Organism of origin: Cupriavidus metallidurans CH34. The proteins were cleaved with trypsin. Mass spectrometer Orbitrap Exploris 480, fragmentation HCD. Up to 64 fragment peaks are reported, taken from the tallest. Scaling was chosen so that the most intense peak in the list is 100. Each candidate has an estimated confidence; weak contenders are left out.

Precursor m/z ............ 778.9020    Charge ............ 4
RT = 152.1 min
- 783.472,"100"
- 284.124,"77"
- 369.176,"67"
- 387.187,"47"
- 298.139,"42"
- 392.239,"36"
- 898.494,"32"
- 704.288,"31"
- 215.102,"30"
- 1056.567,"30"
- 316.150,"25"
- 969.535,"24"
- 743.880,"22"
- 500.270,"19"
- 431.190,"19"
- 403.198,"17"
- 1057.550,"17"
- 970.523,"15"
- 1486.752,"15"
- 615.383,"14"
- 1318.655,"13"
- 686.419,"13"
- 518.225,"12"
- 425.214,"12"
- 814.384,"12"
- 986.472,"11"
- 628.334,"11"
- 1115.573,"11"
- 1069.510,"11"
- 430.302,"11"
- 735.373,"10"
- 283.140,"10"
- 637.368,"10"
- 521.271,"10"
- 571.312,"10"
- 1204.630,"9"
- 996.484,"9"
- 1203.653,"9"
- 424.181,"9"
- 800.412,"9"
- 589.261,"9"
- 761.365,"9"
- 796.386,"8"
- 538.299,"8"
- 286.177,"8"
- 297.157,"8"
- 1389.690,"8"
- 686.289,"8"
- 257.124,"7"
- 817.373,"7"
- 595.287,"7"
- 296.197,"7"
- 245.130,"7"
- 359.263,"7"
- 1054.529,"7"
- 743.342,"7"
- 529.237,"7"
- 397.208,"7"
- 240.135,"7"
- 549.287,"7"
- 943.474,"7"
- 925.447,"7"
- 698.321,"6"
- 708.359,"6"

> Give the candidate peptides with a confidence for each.
DVTAIAGPASEGMLVTLPADFSADPANAALVK, confident

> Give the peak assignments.
m/z 215.10: b2+
m/z 245.13: int(ML)
m/z 257.12: int(ANA)
m/z 283.14: int(PAN)
m/z 284.12: int(PAD)
m/z 286.18: int(TAI)
m/z 297.16: int(AGPA)
m/z 298.14: b3-H2O+
m/z 316.15: b3+
m/z 359.26: y3+
m/z 369.18: b4-H2O+
m/z 387.19: b4+
m/z 392.24: y8++
m/z 397.21: int(LPAD)
m/z 425.21: int(PANAA)
m/z 430.30: y4+
m/z 431.19: int(PADF)
m/z 500.27: b5+
m/z 518.23: int(PADFS)
m/z 538.30: int(PANAAL)
m/z 571.31: b6+
m/z 589.26: int(PADFSA)
m/z 615.38: y6+
m/z 628.33: b7+
m/z 686.42: y7+
m/z 735.37: y15-NH3++
m/z 743.88: y15++
m/z 783.47: y8+
m/z 800.41: y16++
m/z 898.49: y9+
m/z 969.54: y10+
m/z 1056.57: y11+
m/z 1069.51: b12+
m/z 1115.57: y22++
m/z 1318.66: y13+
m/z 1389.69: y14+
m/z 1486.75: y15+

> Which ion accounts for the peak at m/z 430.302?
That's y4+ at m/z 430.302, in other words the last 4 residues (ALVK), charge 1+.

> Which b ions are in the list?
b2, b3, b4, b5, b6, b7 and b12.

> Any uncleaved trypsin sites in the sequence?
Missed sites: 0.